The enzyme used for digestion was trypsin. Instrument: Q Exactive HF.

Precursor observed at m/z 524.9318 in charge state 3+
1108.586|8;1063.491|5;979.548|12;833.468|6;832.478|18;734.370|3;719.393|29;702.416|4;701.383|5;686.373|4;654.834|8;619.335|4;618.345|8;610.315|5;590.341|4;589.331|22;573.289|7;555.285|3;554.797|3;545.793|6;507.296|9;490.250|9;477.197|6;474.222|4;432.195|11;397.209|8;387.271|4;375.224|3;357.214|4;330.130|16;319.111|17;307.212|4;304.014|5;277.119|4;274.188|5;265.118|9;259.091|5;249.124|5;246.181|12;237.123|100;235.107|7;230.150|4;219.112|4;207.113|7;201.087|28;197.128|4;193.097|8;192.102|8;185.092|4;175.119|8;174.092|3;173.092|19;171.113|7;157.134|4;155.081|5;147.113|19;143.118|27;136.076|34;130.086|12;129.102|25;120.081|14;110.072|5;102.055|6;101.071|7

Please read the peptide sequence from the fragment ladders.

The precursor appears at m/z 524.9318 with charge 3+; its neutral mass is 1571.774 Da.

Here is the y series, read from the C-terminus and starting from water plus a proton (19.018):
y1 147.113: +128.095 = K
y2 246.181: +99.068 = V
y3 375.224: +129.043 = E
y4 490.250: +115.026 = D
y5 618.345: +128.095 = K
y6 719.393: +101.048 = T
y7 832.478: +113.085 = L/I
y8 979.548: +147.070 = F
y9 1108.586: +129.038 = E
From the end of the y ladder to the whole peptide (MH+): 464.19 = an open gap

These singly charged ions give only part of the sequence: <gap 464.19>EFLTKDEVK. Each L may be isoleucine.

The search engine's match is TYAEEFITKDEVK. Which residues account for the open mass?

TYAE accounts for the 464.19 gap (calc. 464.191).
Peptide mass: 1571.772 Da (calculated).

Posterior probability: 0.99
Assigned peaks: [(102.055, "imm. E"), (120.081, "imm. F"), (129.102, "y1-H2O"), (130.086, "y1-NH3"), (136.076, "imm. Y"), (147.113, "y1"), (173.092, "internal AE-CO"), (201.087, "internal AE"), (207.113, "internal YA-CO"), (230.150, "internal TK"), (235.107, "internal YA"), (237.123, "a2"), (246.181, "y2"), (249.124, "internal EF-CO"), (259.091, "internal EE"), (265.118, "b2"), (277.119, "internal EF"), (330.130, "internal AEE"), (357.214, "y3-H2O"), (375.224, "y3"), (474.222, "internal TKDE"), (477.197, "internal AEEF"), (490.250, "y4"), (545.793, "y9-H2O^2"), (554.797, "y9^2"), (610.315, "y10-H2O^2"), (618.345, "y5"), (654.834, "y11^2"), (701.383, "y6-H2O"), (719.393, "y6"), (832.478, "y7"), (979.548, "y8"), (1108.586, "y9")]